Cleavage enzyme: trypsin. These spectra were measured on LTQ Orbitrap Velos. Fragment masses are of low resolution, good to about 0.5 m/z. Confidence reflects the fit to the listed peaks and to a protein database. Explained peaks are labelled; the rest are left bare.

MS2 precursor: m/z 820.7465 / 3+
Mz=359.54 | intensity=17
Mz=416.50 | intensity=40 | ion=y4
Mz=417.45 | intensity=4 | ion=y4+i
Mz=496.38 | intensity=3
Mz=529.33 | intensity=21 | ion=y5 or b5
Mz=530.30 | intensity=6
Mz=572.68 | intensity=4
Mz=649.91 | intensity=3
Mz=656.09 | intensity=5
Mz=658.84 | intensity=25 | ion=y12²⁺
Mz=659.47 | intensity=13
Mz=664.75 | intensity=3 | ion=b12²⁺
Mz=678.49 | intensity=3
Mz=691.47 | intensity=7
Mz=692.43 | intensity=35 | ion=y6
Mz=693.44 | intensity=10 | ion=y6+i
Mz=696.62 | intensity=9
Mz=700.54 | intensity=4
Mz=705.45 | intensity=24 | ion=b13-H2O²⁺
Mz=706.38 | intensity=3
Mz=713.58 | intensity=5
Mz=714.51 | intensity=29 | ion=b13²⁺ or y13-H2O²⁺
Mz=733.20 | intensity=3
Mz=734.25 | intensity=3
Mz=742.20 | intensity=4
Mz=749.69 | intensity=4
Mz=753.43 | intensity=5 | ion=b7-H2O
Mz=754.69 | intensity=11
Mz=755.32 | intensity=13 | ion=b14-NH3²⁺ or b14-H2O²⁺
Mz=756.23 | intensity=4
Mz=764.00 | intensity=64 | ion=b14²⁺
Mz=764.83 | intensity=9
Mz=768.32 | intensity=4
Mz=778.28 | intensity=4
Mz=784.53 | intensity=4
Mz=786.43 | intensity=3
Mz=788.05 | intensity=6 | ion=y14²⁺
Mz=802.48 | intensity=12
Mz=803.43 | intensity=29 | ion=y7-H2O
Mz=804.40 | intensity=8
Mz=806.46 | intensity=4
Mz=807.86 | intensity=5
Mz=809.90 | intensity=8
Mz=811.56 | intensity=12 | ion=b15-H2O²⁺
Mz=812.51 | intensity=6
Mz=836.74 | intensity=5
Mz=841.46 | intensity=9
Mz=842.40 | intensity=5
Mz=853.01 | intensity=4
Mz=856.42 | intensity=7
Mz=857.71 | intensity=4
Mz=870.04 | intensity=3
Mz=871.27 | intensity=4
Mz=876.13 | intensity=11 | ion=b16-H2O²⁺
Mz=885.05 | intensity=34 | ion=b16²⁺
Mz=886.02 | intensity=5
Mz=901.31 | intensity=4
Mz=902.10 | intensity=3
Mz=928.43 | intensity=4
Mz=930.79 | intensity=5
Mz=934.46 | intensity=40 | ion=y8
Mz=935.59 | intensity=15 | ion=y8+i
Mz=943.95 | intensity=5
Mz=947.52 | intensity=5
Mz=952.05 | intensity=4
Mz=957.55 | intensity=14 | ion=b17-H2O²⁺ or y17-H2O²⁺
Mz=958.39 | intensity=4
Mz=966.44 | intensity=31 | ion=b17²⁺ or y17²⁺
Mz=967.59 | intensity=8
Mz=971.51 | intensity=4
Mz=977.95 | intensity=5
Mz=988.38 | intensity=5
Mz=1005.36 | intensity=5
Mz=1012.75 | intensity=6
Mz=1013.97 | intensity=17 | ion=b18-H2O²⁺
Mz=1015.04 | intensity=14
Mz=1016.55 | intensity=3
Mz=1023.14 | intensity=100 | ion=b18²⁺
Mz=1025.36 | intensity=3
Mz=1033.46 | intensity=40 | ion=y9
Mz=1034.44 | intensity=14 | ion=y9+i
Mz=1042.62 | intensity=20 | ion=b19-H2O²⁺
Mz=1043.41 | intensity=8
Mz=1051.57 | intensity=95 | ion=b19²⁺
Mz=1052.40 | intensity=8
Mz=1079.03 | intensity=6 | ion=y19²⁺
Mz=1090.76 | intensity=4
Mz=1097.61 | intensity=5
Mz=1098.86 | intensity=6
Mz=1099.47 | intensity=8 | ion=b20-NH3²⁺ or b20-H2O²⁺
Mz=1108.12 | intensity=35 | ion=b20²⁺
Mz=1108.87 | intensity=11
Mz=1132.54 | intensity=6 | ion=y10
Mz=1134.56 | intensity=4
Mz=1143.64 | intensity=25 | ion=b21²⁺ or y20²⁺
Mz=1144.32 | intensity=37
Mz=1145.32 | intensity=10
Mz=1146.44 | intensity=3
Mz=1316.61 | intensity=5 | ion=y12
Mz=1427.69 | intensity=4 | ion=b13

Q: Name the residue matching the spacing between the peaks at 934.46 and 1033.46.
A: gap=99.00; residue=valine (V); residue mass=99.07

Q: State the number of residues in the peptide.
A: The peptide is 22 residues long.

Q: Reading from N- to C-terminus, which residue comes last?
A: R, arginine.

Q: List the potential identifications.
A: SSEPQKNDEEPSVVLEYIGIAR, confident, 99%

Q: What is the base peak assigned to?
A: Peak at m/z 1023.14, assigned b18²⁺: the first 18 residues (SSEPQKNDEEPSVVLEYI), charge 2+.

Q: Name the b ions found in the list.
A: b12, b13, b14, b16, b18, b19 and b20.

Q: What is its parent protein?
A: MICOS complex subunit (BEMITA_LOCUS12286, A0A9P0F8M8), residues 64 to 85.

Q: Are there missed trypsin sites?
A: The enzyme failed to cut after K6, giving a count of 1.